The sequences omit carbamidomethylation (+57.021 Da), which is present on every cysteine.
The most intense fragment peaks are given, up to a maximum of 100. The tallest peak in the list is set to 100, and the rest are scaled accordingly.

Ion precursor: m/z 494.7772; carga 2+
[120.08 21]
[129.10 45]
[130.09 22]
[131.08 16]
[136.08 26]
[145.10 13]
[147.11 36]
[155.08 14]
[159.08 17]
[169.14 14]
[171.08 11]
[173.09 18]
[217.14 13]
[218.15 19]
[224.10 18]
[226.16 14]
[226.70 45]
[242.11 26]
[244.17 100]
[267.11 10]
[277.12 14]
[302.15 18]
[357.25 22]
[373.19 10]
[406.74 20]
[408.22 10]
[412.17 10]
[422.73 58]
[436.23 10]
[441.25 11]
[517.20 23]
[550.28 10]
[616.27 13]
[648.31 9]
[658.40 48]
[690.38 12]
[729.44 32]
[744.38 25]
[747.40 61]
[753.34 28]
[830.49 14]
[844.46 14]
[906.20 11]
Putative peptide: ASTAGMILPK (99%)
Monoisotopic mass: 987.5423 Da; Precursor error: -2.5 ppm; Intensity explained: 45%; Bonds covered: 6 of 9; Protein: Motor neuron and pancreas homeobox protein 1 (MNX1, P50219); Protein positions: 216-225; Taxon: Homo sapiens; Measured neutral mass: 987.540 Da
Labelled peaks: 244.17 = y2, 658.40 = y6, 129.10 = y1-H2O, 147.11 = y1, 729.44 = y7, 242.11 = b3-H2O, 357.25 = y3, 130.09 = y1-NH3, 406.74 = y8-H2O²⁺, 302.15 = internal GMI, 159.08 = b2, 131.08 = a2, 830.49 = y8, 226.16 = y2-H2O, 373.19 = internal AGMI

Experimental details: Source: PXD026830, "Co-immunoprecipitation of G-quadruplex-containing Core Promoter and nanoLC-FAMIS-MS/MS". Taxon: Homo sapiens. Cleavage enzyme: trypsin. The instrument was Orbitrap Exploris 480, and the fragmentation method was HCD.